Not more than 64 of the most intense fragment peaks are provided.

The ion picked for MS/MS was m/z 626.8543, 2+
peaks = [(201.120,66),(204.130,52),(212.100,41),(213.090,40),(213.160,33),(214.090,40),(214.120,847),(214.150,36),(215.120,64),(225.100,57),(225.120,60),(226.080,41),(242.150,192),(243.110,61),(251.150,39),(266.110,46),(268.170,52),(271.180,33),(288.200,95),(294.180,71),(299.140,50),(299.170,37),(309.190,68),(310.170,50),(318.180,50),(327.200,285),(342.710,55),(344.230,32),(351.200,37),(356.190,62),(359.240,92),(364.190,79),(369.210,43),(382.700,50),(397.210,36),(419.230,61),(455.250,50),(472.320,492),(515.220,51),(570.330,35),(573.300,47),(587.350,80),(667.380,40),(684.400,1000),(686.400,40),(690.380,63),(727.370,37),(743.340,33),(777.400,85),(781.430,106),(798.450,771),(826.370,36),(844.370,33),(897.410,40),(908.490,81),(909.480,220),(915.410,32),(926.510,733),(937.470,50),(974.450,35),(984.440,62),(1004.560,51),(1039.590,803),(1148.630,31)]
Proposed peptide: NVLQNPDLALR (confidence 99%)
Mods: none; Formula: C54H93N17O17; Error: +0.4 ppm; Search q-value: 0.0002; Protein match: Clathrin heavy chain 1 (Cltc, P11442); Taxon: Rattus norvegicus; Peptide ends: one end was not made by the enzyme
Labelled peaks:
288.200,y2
359.240,y3
472.320,y4
587.350,y5
294.180,y5++
684.400,y6
342.710,y6++
798.450,y7
926.510,y8
1039.590,y9
214.120,b2
327.200,b3
271.180,y2-NH3
570.330,y5-NH3
667.380,y6-NH3
781.430,y7-NH3
908.490,y8-H2O
909.480,y8-NH3
455.250,y8-NH3++
309.190,b3-H2O
310.170,b3-NH3
213.160,internal-VL
242.150,internal-LQ
243.110,internal-QN
356.190,internal-LQN
397.210,internal-PDLA

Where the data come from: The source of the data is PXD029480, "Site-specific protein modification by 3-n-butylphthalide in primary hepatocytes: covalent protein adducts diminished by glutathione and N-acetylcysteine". Biological source: Rattus norvegicus. Digested with trypsin. Measurements were performed with Q Exactive HF-X as the instrument.